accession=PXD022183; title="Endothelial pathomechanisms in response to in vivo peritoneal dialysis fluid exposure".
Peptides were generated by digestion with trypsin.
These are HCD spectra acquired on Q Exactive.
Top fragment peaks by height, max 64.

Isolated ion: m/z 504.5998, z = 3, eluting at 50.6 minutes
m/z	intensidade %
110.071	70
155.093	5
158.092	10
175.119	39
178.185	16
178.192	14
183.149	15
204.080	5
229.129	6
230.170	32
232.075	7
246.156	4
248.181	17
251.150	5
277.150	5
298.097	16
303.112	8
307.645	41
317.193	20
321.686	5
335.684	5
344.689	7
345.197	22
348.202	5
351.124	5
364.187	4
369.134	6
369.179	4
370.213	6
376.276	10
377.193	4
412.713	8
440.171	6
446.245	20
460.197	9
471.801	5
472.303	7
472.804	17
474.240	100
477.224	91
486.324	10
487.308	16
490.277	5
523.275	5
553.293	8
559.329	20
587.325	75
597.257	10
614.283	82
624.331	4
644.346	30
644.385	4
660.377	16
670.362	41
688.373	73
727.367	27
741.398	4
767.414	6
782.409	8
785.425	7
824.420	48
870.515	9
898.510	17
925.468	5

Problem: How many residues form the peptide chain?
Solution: Length: 11 residues.

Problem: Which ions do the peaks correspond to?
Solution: immonium H 110.071 | y_1-NH3 158.092 | y_1 175.119 | internal C(+57.02)A-CO 204.080 | y_2-NH3 229.129 | cleaved tag 230.170 | internal C(+57.02)A 232.075 | y_2 246.156 | internal LH 251.150 | internal HC(+57.02) 298.097 | internal C(+57.02)AA 303.112 | y_5^2 307.645 | y_3 317.193 | b_1 345.197 | internal PLH 348.202 | y_6^2 364.187 | internal HC(+57.02)A 369.134 | y_7^2 412.713 | internal HC(+57.02)AA 440.171 | a_2 446.245 | y_4-NH3 460.197 | b_2 474.240 | y_4 477.224 | a_3 559.329 | b_3 587.325 | y_5-NH3 597.257 | y_5 614.283 | a_4 660.377 | b_4-H2O 670.362 | b_4 688.373 | y_6 727.367 | b_5-H2O 767.414 | b_5 785.425 | y_7 824.420 | a_6 870.515 | b_6 898.510 | y_8 925.468

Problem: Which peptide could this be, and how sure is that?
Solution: (+229.16)-DELTPLHC(+57.02)AAR
Estimated confidence: high

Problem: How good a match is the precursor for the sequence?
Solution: Calculated m/z: 504.5994; error: +0.7 ppm.